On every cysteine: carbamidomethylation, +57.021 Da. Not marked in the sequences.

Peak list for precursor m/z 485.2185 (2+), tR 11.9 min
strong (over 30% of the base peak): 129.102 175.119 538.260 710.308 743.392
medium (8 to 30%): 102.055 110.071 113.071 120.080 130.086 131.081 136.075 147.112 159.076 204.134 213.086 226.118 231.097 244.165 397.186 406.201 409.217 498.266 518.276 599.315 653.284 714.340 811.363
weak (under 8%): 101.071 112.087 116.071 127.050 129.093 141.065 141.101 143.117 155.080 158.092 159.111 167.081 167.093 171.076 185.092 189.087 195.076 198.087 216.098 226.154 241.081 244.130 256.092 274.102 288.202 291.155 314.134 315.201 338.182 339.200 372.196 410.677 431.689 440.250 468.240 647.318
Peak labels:
175.119  y1 +R
338.182  y2 +Y
409.217  y3 +A
538.260  y4 +E
653.284  y5 +D
710.308  y6 +G
811.363  y7 +T
159.076  b2 +AS
158.092  y1-NH3
141.065  b2-H2O
131.081  a2
256.092  internal-TGD-H2O
274.102  internal-TGD
102.055  Imm-E
112.087  Imm-R-NH3
136.075  Imm-Y
Candidate: ASTGDEAYR
Reliability: firm
Alternative assignments: none
Monoisotopic mass: 968.4199 Da | Cleavages seen: 7 of 8 | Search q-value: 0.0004 | Residues whose order the peaks leave open: A1-S2

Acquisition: Proteins were proteolysed with trypsin. MS2 spectra: HCD, acquired on Q Exactive.